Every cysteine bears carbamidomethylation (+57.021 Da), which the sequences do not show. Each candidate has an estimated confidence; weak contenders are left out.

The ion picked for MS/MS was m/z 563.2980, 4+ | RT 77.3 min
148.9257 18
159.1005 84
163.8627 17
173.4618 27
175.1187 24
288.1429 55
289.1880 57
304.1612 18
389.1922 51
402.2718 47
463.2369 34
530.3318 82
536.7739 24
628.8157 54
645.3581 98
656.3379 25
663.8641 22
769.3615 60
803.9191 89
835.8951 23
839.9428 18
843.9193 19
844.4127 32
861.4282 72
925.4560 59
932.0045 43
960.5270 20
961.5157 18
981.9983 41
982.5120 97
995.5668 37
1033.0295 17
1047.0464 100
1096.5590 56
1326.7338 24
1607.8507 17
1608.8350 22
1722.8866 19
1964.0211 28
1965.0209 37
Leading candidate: IGTLQDRPPSPFREPPGTER 99%
Modified residues: none
Chemical formula: C98H156N30O31
Intensity explained: 81%
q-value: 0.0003
Precursor neutral mass: 2249.163 Da
Order not fixed by the main ion series: I1-T3, R7-P9, S10-P11, E14-G17
Labelled peaks:
148.9257 18 none
159.1005 84 z1+
163.8627 17 none
173.4618 27 none
175.1187 24 y1+
288.1429 55 z2+
289.1880 57 c3+
304.1612 18 y2+
389.1922 51 z3+
402.2718 47 c4+
463.2369 34 z8++
530.3318 82 c5+
536.7739 24 z9++
628.8157 54 z11++
645.3581 98 c6+
656.3379 25 y6+
663.8641 22 c12++
769.3615 60 z7+
803.9191 89 z14++
835.8951 23 none
839.9428 18 none
843.9193 19 none
844.4127 32 none
861.4282 72 z15++
925.4560 59 z8+
932.0045 43 c17++
960.5270 20 none
961.5157 18 none
981.9983 41 z17++
982.5120 97 c18++
995.5668 37 c9+
1033.0295 17 none
1047.0464 100 c19++
1096.5590 56 none
1326.7338 24 c12+
1607.8507 17 none
1608.8350 22 none
1722.8866 19 none
1964.0211 28 c18+
1965.0209 37 c18+ iso1

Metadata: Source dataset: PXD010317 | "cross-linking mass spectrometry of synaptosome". The material is from Mus musculus. Conditions of this sample: run type: fraction series; strain: C57BL/6; material: cerebellum; extract: synaptosome fraction; treatment: DSSO cross-linking; fraction: SCX fraction 18. The protease here was trypsin. Peptides were fragmented with ETD and the spectra were recorded on LTQ Orbitrap Elite.